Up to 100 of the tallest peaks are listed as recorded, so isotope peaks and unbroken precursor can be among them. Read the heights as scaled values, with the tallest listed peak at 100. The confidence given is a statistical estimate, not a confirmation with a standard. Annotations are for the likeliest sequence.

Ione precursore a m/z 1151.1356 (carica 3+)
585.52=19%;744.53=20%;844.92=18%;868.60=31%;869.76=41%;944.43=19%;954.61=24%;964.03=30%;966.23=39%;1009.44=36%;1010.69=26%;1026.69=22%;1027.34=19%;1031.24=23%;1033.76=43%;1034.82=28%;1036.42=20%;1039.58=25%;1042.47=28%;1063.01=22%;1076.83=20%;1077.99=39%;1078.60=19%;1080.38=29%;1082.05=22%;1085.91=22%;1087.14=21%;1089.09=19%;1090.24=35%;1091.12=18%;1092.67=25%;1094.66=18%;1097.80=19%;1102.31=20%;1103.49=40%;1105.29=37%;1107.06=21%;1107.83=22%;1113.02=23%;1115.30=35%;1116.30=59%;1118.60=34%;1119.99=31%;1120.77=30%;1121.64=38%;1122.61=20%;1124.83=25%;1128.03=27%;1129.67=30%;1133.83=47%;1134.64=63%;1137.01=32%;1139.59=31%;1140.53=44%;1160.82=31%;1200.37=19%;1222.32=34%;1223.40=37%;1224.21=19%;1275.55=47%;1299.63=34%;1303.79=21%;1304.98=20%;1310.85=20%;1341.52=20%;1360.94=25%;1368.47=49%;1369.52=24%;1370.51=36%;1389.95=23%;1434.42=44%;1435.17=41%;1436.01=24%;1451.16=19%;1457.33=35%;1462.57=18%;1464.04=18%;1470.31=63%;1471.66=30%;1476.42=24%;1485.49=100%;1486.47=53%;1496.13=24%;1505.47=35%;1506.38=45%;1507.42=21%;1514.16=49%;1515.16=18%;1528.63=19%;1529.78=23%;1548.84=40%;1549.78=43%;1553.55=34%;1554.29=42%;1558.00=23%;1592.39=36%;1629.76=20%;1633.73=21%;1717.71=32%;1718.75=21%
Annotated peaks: 1368.47 = y11; 1528.63 = y12; 1629.76 = y13; 1222.32 = y20²⁺; 1303.79 = y21²⁺; 869.76 = y21³⁺; 1553.55 = y25²⁺; 1009.44 = b8; 868.60 = b14²⁺; 1042.47 = b17²⁺; 1470.31 = b24²⁺; 1082.05 = b18-H2O²⁺; 1434.42 = y23²⁺ or b23²⁺; 1369.52 = y11+i
Candidates, best first:
#1 VSC[Carbamidomethyl]HTTC[Carbamidomethyl]YRPTC[Carbamidomethyl]VISTC[Carbamidomethyl]PR[Deamidated]PLC[Carbamidomethyl]C[Carbamidomethyl]ASSC[Carbamidomethyl]C[Carbamidomethyl], 35%
#2 anything else, 65%

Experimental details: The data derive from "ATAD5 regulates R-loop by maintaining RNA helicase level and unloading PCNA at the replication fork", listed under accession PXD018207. The sample derives from Homo sapiens. The study asks how ATAD5, a PCNA unloader, limits R-loops at transcription-replication conflicts. Strep-tagged ATAD5 was pulled down from nuclear extracts of transfected HEK293T cells and compared with mock pull-downs to identify interacting proteins such as RNA helicases. The sample: strain: HEK293T; material: nuclear extract; extract: Strep-Tactin pull-down. The sample was digested using trypsin. Instrument = Orbitrap Fusion Lumos; fragmentation = CID. Fragments were measured at unit resolution, so match them within 0.5 m/z.